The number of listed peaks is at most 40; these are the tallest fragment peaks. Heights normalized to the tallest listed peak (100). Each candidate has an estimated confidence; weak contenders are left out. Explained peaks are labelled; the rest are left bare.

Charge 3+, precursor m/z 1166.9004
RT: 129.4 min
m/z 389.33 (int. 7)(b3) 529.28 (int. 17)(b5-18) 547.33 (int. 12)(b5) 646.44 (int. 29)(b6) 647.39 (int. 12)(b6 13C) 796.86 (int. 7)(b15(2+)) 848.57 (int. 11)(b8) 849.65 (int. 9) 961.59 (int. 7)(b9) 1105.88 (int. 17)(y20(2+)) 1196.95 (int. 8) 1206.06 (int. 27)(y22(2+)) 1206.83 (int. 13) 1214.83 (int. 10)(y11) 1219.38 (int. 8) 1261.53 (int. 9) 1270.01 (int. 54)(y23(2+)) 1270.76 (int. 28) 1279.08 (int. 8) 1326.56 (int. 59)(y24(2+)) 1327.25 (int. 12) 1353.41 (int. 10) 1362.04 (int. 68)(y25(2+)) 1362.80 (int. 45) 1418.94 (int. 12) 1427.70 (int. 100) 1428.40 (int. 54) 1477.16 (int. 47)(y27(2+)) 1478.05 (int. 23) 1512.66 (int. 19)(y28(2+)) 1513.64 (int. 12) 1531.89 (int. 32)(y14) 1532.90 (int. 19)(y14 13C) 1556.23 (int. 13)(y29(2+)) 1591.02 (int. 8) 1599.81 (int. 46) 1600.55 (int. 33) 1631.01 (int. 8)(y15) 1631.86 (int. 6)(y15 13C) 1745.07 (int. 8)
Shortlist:
1. [+26.0157]-FQSSAVMALQEACEAYLVGLFEDTNLCAIHAK (35%)
2. something else (65%)

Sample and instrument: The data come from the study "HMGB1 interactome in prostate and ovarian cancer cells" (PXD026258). Taxon: Homo sapiens. Conditions of this sample: material: cancer cells. Proteolysis: trypsin. The peptide ions were fragmented by CID; the mass spectrometer was LTQ Orbitrap Velos. Low-resolution MS/MS; allow 0.5 m/z on fragment masses.